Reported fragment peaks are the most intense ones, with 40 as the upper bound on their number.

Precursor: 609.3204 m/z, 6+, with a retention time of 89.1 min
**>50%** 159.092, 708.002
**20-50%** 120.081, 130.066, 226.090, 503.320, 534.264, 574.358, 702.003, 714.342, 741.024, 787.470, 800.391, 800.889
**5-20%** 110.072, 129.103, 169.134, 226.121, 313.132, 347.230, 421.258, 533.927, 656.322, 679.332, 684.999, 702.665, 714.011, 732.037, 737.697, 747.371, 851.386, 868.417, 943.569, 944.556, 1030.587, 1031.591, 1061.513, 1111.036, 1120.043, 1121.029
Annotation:
immonium H 110.07
y1-H2O 129.10
immonium W 159.09
y3 347.23
b4 421.26
y5 503.32
y6 574.36
b19+++ 685.00
b20+++ 714.01
b20+++ 13C 714.34
y8 787.47
y10 943.57
y11 1030.59
b20-H2O++ 1061.51
b21-H2O++ 1111.04
b21++ 1120.04
Call: LGIHPLSC[Carbamidomethyl]HGWIVGEHGDSSVPVWSGVNVAGVSLK (90%)
Calculated mass: 3649.8464 Da
Share of listed intensity explained: 43%
Bond coverage: 10 of 34
Order taken from the database: L1-H4, P5-S19, P22-W24, G26-V27, N28-V29, G31-V32, S33-K35

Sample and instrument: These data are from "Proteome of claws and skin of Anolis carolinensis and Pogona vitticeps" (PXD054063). Organisms in this study: Anolis carolinensis and Pogona vitticeps. Recorded for this sample: material: back skin. Cleaved with trypsin. Mass spectrometer Orbitrap Exploris 480, fragmentation HCD.